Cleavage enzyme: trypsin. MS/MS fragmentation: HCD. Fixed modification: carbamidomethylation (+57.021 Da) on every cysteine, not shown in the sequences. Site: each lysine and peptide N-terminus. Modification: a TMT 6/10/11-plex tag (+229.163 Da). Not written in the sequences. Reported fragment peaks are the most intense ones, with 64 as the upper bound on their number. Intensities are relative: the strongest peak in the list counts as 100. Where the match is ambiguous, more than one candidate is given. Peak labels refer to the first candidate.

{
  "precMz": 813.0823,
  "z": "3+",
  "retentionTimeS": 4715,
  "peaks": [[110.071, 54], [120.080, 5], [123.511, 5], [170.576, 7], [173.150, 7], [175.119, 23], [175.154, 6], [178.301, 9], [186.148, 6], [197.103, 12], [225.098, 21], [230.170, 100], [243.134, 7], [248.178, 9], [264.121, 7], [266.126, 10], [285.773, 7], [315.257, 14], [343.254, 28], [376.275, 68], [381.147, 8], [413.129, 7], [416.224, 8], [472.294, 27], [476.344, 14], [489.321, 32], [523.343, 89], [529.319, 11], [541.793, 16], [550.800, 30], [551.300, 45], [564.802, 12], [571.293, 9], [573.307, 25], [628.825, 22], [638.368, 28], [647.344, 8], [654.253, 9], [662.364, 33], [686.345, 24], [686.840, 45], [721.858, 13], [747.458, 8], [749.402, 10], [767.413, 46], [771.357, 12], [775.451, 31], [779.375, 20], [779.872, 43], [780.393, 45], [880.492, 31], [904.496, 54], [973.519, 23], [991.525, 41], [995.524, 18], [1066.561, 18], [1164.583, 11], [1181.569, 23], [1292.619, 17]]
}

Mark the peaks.
y1 376.275
y2 523.343
y3 638.368
y4 767.413
y5 880.492
y6 995.524
y7 1066.561
b1 343.254
b2 472.294
b3 662.364
b4 775.451
b5 904.496
b6 991.525
b7++ 564.802
b8++ 628.825
b9++ 686.345
b10++ 721.858
b11++ 779.375
y4-H2O 749.402
y9-NH3 1292.619
b6-H2O 973.519
a1 315.257
a4 747.458
internal-SH-CO 197.103
internal-SH 225.098
internal-LE 243.134
internal-HQ 266.126
internal-HQD 381.147
immonium H 110.071
immonium F 120.080
tag ion 230.170

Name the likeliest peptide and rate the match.
* IEW[Trp->Kynurenin]LESHQDADIEDFK [0.90]